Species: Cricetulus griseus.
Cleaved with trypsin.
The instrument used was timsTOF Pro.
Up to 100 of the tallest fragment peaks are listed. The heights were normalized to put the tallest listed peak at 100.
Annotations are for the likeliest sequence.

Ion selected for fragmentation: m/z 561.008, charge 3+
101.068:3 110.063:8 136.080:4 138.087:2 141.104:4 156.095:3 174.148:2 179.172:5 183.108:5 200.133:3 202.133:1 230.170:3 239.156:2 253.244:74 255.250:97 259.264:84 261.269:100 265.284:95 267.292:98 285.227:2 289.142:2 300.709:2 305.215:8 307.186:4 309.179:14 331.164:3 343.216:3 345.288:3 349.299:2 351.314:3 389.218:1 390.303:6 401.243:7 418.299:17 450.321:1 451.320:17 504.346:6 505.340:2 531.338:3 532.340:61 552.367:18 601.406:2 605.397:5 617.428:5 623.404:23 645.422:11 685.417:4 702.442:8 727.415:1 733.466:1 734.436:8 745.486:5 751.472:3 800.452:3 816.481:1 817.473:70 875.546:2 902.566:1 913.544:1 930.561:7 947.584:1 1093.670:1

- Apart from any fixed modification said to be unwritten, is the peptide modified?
  Yes, the peptide has a TMTpro tag on the N-terminus and a TMTpro tag on K10.

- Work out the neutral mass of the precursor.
  1680.002 Da, obtained as 3 × (m/z − 1.00728).

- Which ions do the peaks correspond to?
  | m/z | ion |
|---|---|
| 451.320 | y_1 |
| 552.367 | y_2 |
| 623.404 | y_3 |
| 751.472 | y_4 |
| 418.299 | b_1 |
| 532.340 | b_2 |
| 645.422 | b_3 |
| 702.442 | b_4 |
| 817.473 | b_5 |
| 930.561 | b_6 |
| 605.397 | y_3-H2O |
| 734.436 | y_4-NH3 |
| 685.417 | b_4-NH3 |
| 800.452 | b_5-NH3 |
| 390.303 | a_1 |
| 504.346 | a_2 |
| 617.428 | a_3 |
| 902.566 | a_6 |
| 305.215 | tag ion |

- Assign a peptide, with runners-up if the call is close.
  [TMTpro]-LNIGDLQATK[TMTpro] (confidence 99%)